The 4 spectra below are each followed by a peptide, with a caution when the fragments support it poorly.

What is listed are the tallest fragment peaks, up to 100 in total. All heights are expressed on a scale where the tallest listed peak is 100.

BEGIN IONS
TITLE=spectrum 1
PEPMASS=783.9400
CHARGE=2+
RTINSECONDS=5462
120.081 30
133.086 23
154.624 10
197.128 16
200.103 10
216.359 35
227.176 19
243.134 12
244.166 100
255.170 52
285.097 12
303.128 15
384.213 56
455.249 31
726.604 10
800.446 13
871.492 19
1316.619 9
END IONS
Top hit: (fo)-LLEAQIATGGIIDPK [low]
Marked peaks: 200.103 -> internal AQ | 227.176 -> a2 | 243.134 -> internal LE | 244.166 -> y2 | 255.170 -> b2 | 384.213 -> b3 | 455.249 -> b4 | 800.446 -> y8 | 871.492 -> y9

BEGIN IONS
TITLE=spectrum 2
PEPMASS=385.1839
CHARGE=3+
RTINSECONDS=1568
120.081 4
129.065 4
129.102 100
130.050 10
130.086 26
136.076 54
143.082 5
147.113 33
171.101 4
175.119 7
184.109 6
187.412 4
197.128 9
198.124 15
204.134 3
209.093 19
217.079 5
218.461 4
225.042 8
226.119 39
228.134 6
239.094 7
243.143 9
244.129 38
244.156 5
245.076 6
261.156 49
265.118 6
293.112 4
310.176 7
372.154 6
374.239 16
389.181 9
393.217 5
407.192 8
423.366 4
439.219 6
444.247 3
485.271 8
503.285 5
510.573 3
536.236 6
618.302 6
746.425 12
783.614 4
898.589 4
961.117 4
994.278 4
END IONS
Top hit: (fo)-SKYEDEINK [high]
Mods: formylation on the N-terminus; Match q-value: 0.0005
Marked peaks: 129.102 -> y1-H2O | 130.086 -> y1-NH3 | 136.076 -> imm Y | 147.113 -> y1 | 217.079 -> internal ED-CO | 226.119 -> b2-H2O | 228.134 -> internal IN | 243.143 -> y2-H2O | 244.129 -> b2 | 245.076 -> internal ED | 261.156 -> y2 | 265.118 -> internal YE-CO | 293.112 -> internal YE | 374.239 -> y3 | 389.181 -> b3-H2O | 407.192 -> b3 | 485.271 -> y4-H2O | 503.285 -> y4 | 536.236 -> b4

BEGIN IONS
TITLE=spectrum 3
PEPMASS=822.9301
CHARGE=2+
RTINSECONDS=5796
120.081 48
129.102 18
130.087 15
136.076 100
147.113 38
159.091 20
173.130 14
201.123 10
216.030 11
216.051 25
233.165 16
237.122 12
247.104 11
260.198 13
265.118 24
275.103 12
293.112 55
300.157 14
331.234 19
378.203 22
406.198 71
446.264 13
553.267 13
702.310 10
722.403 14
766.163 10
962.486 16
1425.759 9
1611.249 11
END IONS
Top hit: (fo)-TYLFLQEYLDAIK [high]
Mods: formylation on the N-terminus; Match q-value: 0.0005
Marked peaks: 120.081 -> imm F | 129.102 -> y1-H2O | 130.087 -> y1-NH3 | 136.076 -> imm Y | 147.113 -> y1 | 260.198 -> y2 | 265.118 -> a2 | 275.103 -> b2-H2O | 293.112 -> b2 | 300.157 -> internal LDA | 331.234 -> y3 | 378.203 -> a3 | 406.198 -> b3 | 446.264 -> y4 | 553.267 -> b4 | 722.403 -> y6 | 962.486 -> y8-NH3

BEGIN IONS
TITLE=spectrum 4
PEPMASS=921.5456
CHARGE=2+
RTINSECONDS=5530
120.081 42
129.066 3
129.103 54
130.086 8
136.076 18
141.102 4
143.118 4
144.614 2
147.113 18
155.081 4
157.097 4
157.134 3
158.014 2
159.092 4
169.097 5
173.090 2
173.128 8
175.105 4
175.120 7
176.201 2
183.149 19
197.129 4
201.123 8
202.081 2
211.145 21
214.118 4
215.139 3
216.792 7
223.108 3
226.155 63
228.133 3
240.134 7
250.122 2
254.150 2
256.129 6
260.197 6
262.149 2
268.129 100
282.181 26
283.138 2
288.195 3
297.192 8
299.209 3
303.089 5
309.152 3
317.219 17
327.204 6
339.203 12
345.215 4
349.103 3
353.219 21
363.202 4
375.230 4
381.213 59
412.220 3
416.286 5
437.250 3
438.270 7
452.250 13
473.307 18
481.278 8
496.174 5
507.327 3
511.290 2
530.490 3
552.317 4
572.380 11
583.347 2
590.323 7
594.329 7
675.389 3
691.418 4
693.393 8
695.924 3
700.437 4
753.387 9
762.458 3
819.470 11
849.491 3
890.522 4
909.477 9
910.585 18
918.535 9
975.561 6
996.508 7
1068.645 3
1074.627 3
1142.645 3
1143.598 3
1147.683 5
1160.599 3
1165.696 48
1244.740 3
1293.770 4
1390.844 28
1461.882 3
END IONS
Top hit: (fo)-AAPLAPKPGTPLQVGVGLK [high]
Mods: formylation on the N-terminus; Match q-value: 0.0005
Marked peaks: 129.103 -> y1-H2O | 130.086 -> y1-NH3 | 141.102 -> internal AP-CO | 147.113 -> y1 | 155.081 -> internal PG | 157.097 -> internal VG | 169.097 -> internal AP | 183.149 -> internal PL-CO | 211.145 -> internal PL | 214.118 -> internal GVG | 226.155 -> internal PK | 228.133 -> internal QV | 240.134 -> a3 | 250.122 -> b3-H2O | 256.129 -> internal PGT | 260.197 -> y2 | 268.129 -> b3 | 282.181 -> internal APL | 297.192 -> internal APK | 299.209 -> y3-H2O | 317.219 -> y3 | 327.204 -> internal GVGL | 339.203 -> internal PLQ | 353.219 -> a4 | 363.202 -> b4-H2O | 381.213 -> b4 | 416.286 -> y4 | 438.270 -> internal PLQV | 452.250 -> b5 | 473.307 -> y5 | 481.278 -> internal PKPGT | 507.327 -> internal PLAPK | 572.380 -> y6 | 583.347 -> y12 2+ | 594.329 -> internal PGTPLQ | 695.924 -> y14 2+ | 700.437 -> y7 | 1068.645 -> y11 | 1142.645 -> b12 | 1147.683 -> y12-H2O | 1165.696 -> y12 | 1390.844 -> y14 | 1461.882 -> y15

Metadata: Proteins were digested with trypsin. Mass spectrometer: Q Exactive HF.